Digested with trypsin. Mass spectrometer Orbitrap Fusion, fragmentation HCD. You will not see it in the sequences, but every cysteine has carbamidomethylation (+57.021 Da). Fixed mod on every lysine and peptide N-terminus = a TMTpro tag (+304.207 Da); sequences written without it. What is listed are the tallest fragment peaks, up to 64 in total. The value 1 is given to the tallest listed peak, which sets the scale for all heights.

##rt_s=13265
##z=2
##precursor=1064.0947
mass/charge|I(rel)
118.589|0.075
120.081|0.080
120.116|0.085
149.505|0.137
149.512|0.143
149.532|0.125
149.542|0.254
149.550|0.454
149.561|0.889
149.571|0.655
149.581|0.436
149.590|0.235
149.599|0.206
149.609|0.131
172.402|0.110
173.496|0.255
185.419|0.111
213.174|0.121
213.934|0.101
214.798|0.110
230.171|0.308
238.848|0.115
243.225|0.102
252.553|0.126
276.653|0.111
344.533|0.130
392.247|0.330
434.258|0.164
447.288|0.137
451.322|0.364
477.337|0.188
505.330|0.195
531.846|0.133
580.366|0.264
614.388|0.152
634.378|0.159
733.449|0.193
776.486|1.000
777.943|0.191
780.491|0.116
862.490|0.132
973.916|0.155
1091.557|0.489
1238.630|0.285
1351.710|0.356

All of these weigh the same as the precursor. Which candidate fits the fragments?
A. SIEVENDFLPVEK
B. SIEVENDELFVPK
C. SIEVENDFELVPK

Choice A, SIEVENDFLPVEK.

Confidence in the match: 0.99
What each peak is: y(1) 451.32; y(2) 580.37; y(4) 776.49; b(1) 392.25; b(2) 505.33; b(3) 634.38; b(4) 733.45; b(5) 862.49; b(7) 1091.56; b(8) 1238.63; b(9) 1351.71; a(2) 477.34; immonium F 120.08